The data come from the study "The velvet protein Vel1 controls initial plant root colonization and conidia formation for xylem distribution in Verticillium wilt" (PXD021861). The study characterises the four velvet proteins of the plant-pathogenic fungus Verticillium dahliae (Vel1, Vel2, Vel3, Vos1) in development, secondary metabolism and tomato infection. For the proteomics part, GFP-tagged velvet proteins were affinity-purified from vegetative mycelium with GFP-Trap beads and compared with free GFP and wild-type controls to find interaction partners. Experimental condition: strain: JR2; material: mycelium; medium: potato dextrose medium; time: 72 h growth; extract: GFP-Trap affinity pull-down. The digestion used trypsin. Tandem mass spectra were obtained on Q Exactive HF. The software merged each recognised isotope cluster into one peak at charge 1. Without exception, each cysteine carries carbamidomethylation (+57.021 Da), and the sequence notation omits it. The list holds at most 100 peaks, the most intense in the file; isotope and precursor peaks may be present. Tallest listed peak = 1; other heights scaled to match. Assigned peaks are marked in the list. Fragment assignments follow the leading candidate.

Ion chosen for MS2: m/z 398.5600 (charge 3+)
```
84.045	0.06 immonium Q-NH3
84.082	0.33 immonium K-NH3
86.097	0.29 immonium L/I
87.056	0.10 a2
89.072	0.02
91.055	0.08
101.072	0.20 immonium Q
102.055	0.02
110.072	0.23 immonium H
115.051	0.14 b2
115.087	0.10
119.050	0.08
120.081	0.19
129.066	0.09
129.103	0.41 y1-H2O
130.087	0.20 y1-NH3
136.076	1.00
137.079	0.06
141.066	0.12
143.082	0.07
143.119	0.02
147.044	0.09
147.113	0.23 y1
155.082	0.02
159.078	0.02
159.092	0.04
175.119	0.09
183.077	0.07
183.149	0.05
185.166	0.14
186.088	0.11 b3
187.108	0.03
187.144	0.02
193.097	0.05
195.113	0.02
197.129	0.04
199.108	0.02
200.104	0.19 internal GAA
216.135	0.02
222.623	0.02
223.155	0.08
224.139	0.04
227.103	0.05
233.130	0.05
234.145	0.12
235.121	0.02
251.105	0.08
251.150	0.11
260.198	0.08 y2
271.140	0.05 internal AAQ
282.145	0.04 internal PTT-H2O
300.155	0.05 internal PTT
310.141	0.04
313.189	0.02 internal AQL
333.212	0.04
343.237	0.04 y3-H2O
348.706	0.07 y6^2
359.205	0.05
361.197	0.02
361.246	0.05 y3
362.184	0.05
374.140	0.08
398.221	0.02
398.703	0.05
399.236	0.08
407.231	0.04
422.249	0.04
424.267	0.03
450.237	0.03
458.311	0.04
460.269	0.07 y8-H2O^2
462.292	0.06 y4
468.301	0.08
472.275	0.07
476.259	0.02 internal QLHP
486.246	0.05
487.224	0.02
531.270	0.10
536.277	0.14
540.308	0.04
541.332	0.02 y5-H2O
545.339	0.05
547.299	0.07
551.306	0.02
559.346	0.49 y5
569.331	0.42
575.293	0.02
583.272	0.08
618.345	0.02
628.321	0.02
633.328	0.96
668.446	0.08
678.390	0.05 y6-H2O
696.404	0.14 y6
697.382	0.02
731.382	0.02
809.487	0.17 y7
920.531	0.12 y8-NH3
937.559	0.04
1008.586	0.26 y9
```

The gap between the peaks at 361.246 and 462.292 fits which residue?
The two peaks differ by 101.046; this matches threonine (T), residue mass 101.048.

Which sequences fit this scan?
GGAAQLHPTTLK 0.99

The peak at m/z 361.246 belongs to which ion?
The ion observed at m/z 361.246 is y3. It represents the last 3 residues (TLK), charge 1+.

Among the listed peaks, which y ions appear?
y1, y2, y3, y4, y5, y6, y7 and y9.